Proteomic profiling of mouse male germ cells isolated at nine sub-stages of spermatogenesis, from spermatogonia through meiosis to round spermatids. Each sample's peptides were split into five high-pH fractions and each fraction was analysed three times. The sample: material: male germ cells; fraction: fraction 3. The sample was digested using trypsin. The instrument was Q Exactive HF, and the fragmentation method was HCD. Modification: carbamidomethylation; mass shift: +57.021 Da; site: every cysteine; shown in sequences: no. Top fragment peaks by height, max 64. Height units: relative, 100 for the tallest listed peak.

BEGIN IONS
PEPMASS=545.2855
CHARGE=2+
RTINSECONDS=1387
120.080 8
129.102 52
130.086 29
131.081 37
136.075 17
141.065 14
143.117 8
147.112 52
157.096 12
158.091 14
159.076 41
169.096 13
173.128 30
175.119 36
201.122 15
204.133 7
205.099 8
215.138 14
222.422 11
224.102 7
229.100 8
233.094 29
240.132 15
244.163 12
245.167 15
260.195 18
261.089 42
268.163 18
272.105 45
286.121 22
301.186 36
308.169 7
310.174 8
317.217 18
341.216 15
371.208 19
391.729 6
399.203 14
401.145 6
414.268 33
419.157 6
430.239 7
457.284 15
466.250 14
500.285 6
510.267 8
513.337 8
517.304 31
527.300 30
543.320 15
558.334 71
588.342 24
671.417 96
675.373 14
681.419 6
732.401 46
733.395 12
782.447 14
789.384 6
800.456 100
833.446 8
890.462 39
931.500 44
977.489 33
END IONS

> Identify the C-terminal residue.
Lysine, i.e. K.

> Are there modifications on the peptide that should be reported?
No modifications to list.

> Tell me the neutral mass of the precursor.
Applying (m/z − 1.00728) × 2 yields 1088.556 Da.

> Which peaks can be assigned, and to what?
  129.102 y1-H2O
  130.086 y1-NH3
  131.081 a2
  141.065 b2-H2O
  147.112 y1
  159.076 b2
  204.133 y2
  205.099 int. TM-CO
  215.138 int. LT
  233.094 int. TM
  261.089 int. ME
  272.105 b3-H2O
  301.186 y3
  391.729 y7-H2O²⁺
  401.145 b4-H2O
  419.157 b4
  457.284 y4
  466.250 y8²⁺
  558.334 y5
  671.417 y6
  782.447 y7-H2O
  789.384 b7
  800.456 y7
  931.500 y8

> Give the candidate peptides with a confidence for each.
1. GTMELTRPGK, 0.99
Apparently also in the isolation window: LSGTGSAGATIR, 2+, precursor 545.79. Ions: y1 175.119, b2 201.122, y5 517.304, y6 588.342, y7 675.373, y8 732.401, y9 833.446, y10 890.462